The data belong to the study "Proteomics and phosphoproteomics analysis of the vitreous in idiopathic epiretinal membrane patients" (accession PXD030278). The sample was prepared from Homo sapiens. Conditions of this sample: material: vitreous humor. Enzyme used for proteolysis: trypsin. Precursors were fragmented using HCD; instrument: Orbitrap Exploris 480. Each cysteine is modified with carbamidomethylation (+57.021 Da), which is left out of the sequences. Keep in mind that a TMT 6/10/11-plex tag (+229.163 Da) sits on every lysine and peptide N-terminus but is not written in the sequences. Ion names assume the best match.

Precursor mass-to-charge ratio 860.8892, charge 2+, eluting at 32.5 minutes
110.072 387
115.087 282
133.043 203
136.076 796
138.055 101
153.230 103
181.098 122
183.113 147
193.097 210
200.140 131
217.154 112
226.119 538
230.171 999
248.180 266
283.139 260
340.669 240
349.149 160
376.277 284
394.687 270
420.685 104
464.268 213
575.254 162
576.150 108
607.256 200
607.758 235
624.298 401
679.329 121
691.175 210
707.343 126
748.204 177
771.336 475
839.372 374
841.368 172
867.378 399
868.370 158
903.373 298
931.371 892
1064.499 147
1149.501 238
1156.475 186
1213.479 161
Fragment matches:
- 217.154: y2
- 464.268: b2
- 624.298: b3
- 771.336: b4
- 931.371: b5
- 1156.475: b7
- 1213.479: b8
- 1149.501: b8-CH4SO
- 903.373: a5
- 283.139: int(PQG)
- 349.149: int(QGY)
- 133.043: imm C(cam)
- 136.076: imm Y
- 230.171: cleaved tag
Assignment: FSCM[Oxidation]CPQGYQVV
P(correct): 0.99
Error: +1.0 ppm; Intensity explained: 48%; Bonds covered: 7 of 11; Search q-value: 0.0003; From protein: EGF-containing fibulin-like extracellular matrix protein 1 (EFEMP1, Q12805); Termini: one end was not made by the enzyme; Order not shown by the fragments: F1-S2, P6-Q7, Y9-Q10